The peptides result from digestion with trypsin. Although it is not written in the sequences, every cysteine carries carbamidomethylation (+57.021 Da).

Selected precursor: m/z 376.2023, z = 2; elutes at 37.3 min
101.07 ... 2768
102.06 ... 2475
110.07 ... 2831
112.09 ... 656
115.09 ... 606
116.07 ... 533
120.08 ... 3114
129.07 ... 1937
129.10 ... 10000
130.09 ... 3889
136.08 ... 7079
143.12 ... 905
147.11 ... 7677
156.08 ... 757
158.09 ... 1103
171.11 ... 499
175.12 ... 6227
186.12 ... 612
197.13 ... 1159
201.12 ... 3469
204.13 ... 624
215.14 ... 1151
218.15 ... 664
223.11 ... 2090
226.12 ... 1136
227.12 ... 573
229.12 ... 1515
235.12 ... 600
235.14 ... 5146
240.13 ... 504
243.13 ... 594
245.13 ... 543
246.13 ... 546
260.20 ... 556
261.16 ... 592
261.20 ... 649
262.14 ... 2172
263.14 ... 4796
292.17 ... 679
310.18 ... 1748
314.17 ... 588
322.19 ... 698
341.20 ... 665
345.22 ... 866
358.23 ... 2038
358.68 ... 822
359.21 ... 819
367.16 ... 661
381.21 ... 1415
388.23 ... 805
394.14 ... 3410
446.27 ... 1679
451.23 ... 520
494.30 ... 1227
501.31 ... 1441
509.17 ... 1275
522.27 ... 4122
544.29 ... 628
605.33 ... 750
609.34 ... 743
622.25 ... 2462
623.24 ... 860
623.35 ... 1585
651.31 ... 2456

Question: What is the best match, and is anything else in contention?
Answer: GAELAYK
Probability: 99%

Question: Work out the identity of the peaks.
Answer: y1+ = 147.11; y2+ = 310.18; y3+ = 381.21; y4+ = 494.30; b2+ = 129.07; y1-H2O+ = 129.10; y1-NH3+ = 130.09; y2-H2O+ = 292.17; y5-H2O+ = 605.33; a2+ = 101.07; int(AEL) = 314.17; imm. E = 102.06; imm. Y = 136.08

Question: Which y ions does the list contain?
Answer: y1, y2, y3 and y4.

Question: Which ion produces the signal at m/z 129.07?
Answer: At m/z 129.07: b2+, corresponding to the first 2 residues (GA), charge 1+.